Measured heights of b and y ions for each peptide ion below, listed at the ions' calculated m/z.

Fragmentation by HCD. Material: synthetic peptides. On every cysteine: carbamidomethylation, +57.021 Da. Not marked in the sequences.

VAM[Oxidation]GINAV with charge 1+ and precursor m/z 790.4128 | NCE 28
318.148 <40> b3
375.170 <71> b4
473.272 <26> y5
488.254 <81> b5
602.297 <56> b6
620.307 <14> y6
673.334 <100> b7

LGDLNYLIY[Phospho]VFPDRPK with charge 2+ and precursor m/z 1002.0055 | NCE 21
400.267 <15> y3
612.346 <100> y5
676.330 <20> b6
759.415 <44> y6
789.414 <30> b7
802.897 <10> y12 2+
858.483 <23> y7
859.439 <49> y13 2+
902.498 <22> b8
916.953 <26> y14 2+
1101.513 <68> y8
1145.528 <16> b9
1214.597 <34> y9
1244.596 <29> b10
1327.681 <22> y10
1391.665 <50> b11
1490.744 <19> y11

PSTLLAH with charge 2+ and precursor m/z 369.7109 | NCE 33
156.077 <100> y1
185.092 <7> b2
227.114 <34> y2
286.140 <4> b3
340.198 <10> y3
399.224 <4> b4
453.282 <4> y4
554.330 <4> y5
641.362 <7> y6

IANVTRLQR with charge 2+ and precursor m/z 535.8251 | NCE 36
175.119 <100> y1
185.128 <50> b2
286.685 <1> y4 2+
299.171 <48> b3
303.178 <12> y2
337.209 <5> y5 2+
386.743 <11> y6 2+
398.240 <7> b4
416.262 <22> y3
443.764 <18> y7 2+
479.283 <51> y8 2+
499.287 <5> b5
572.363 <2> y4
655.389 <18> b6
673.410 <9> y5
768.473 <10> b7
772.479 <5> y6
886.522 <10> y7
896.531 <45> b8
957.559 <5> y8

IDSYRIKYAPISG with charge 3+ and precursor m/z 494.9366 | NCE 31
163.071 <100> y2
229.118 <24> b2
316.150 <2> b3
373.208 <7> y4
520.282 <3> b8 2+
555.801 <19> b9 2+
604.327 <23> b10 2+
607.309 <2> y6
627.846 <12> y11 2+
635.315 <7> b5
660.869 <15> b11 2+
685.359 <20> y12 2+
704.385 <1> b12 2+
748.399 <5> b6
876.494 <5> b7
1039.557 <3> b8
1110.594 <11> b9
1207.647 <9> b10

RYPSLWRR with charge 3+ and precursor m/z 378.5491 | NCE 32
175.119 <93> y1
315.695 <10> y4 2+
320.172 <100> b2
407.738 <63> y6 2+
480.264 <22> b7 2+
489.269 <86> y7 2+
504.257 <76> b4
517.299 <13> y3
617.341 <31> b5

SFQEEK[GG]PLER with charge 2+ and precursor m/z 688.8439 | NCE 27
175.119 <13> y1
235.108 <19> b2
304.162 <5> y2
363.166 <17> b3
492.209 <12> b4
514.298 <100> y4
571.794 <30> y8 2+
621.251 <6> b5
645.328 <12> y9 2+
756.436 <45> y5
863.389 <21> b6
885.479 <52> y6
1014.521 <85> y7
1142.580 <34> y8
1202.569 <4> b9

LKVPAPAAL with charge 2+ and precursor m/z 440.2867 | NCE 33
132.102 <100> y1
203.139 <48> y2
242.186 <26> b2
255.176 <1> b5 2+
274.176 <4> y3
303.702 <31> b6 2+
339.221 <8> b7 2+
341.255 <25> b3
371.229 <44> y4
374.739 <3> b8 2+
438.307 <9> b4
442.266 <6> y5
509.345 <42> b5
539.319 <12> y6
606.397 <3> b6
638.387 <7> y7
677.434 <28> b7
748.472 <12> b8
766.482 <4> y8

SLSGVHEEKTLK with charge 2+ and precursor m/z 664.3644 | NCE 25
147.113 <26> y1
201.123 <15> b2
260.197 <14> y2
288.155 <3> b3
345.177 <5> b4
361.245 <11> y3
442.745 <14> y7 2+
444.245 <5> b5
489.340 <13> y4
492.280 <3> y8 2+
520.790 <23> y9 2+
534.770 <9> b10 2+
564.306 <100> y10 2+
581.304 <13> b6
591.312 <32> b11 2+
618.382 <11> y5
620.848 <5> y11 2+
710.347 <15> b7
747.425 <17> y6
839.389 <15> b8
884.484 <65> y7
983.552 <5> y8
1040.573 <9> y9
1068.532 <4> b10
1127.605 <28> y10
1181.616 <20> b11

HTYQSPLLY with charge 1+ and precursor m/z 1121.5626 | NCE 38
182.081 <3> y1
239.114 <100> b2
295.165 <7> y2
402.177 <16> b3
505.302 <5> y4
530.236 <12> b4
617.268 <11> b5
714.321 <2> b6
827.405 <2> b7